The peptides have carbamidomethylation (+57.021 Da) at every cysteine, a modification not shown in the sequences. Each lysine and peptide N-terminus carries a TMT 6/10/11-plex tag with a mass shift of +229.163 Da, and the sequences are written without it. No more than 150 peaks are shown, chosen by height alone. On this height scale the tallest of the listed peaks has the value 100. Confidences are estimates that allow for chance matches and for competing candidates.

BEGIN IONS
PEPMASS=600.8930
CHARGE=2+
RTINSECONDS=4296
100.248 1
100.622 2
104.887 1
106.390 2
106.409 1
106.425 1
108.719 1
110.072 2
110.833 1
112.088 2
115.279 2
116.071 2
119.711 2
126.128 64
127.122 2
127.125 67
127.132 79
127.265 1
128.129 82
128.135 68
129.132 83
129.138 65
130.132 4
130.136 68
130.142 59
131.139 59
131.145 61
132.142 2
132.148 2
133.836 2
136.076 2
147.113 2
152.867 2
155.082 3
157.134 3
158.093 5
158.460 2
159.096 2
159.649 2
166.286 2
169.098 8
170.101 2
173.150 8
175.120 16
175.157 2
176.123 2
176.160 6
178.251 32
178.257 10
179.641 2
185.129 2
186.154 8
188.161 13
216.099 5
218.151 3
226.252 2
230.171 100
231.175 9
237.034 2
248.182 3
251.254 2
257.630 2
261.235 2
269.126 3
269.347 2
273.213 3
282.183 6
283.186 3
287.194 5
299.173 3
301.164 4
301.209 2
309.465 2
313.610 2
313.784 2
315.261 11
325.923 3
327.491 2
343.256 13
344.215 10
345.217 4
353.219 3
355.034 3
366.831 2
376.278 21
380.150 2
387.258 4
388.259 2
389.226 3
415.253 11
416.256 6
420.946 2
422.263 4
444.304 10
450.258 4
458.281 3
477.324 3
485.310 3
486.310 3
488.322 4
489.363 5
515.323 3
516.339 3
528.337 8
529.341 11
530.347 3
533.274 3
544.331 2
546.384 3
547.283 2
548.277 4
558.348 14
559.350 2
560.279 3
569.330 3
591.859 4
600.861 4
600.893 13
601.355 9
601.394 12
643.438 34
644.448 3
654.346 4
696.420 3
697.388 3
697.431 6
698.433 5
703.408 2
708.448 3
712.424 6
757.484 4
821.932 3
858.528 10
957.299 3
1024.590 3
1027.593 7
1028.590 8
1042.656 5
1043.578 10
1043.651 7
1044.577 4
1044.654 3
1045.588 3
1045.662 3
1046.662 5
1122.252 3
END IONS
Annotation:
- 126.128: reporter
- 127.122: reporter
- 127.125: reporter
- 127.132: reporter
- 128.129: reporter
- 128.135: reporter
- 129.132: reporter
- 129.138: reporter
- 130.132: reporter
- 130.136: reporter
- 130.142: reporter
- 131.139: reporter
- 131.145: reporter
- 132.142: reporter 13C
- 132.148: reporter 13C
- 230.171: cleaved tag
- 231.175: cleaved tag 13C
- 269.126: int(NPG)
- 315.261: a1
- 343.256: b1
- 376.278: y1
- 444.304: b2
- 489.363: y2
- 546.384: y3
- 558.348: b3
- 559.350: b3 13C
- 600.893: precursor(2+)
- 601.394: precursor(2+) 13C
- 643.438: y4
- 712.424: b5
- 757.484: y5
- 858.528: y6
Candidate peptides:
#1 ITNPGIK: high
PTMs: only the fixed ones
Chemical formula: C49[13C]8H99N11[15N]2O14
Calculated monoisotopic mass: 1199.7644 Da
Precursor mass error: +5.9 ppm
Explained intensity: 69%
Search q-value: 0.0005
Stretches of unproven order: none

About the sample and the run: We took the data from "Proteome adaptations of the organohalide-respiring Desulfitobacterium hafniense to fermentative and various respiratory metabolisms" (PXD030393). The biological source of the sample is Desulfitobacterium hafniense DCB-2. Sample conditions: strain: DCB-2; material: cells; extract: OFF-Gel peptide fraction; fraction: 12. Protease used: trypsin. How were the spectra acquired? On Orbitrap Fusion Lumos, using HCD.